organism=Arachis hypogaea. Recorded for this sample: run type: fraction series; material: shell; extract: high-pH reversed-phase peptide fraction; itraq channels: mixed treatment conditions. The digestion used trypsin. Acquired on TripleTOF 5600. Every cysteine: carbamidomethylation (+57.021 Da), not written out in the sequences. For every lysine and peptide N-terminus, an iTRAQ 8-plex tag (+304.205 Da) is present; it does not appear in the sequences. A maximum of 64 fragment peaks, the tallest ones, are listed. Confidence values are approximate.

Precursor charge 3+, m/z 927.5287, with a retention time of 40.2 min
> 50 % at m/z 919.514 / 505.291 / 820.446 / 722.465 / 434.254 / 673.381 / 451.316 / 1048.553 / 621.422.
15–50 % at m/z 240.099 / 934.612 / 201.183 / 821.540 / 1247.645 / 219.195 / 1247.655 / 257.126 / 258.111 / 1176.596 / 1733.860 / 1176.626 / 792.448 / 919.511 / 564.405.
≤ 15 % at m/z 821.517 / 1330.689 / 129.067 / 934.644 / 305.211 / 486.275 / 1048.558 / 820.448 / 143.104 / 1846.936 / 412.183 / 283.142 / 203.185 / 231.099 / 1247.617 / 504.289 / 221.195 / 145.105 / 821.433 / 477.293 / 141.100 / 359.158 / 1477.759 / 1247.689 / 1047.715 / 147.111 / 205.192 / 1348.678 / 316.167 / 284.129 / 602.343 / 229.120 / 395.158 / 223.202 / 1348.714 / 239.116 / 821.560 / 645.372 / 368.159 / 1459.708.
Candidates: {"EAPAFVEQATEQQILVTGIK": "99%"}
PTMs: only the fixed ones; Molecular formula: C111[13C]14H206N30[15N]2O38; Cleavages seen: 18 of 19; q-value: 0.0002; Precursor neutral mass: 2779.564 Da
What each peak is:
451.32 y1
564.41 y2
621.42 y3
722.47 y4
821.54 y5
934.61 y6
1047.72 y7
434.25 b1
505.29 b2
602.34 b3
673.38 b4
820.45 b5
919.51 b6
1048.56 b7
1176.63 b8
1247.66 b9
1348.71 b10
1477.76 b11
1733.86 b13
1846.94 b14
1330.69 b10-H2O
477.29 a2
792.45 a5
229.12 internal VE
231.10 internal TE
257.13 internal QQ
316.17 internal PAF
359.16 internal TEQ
305.21 intact tag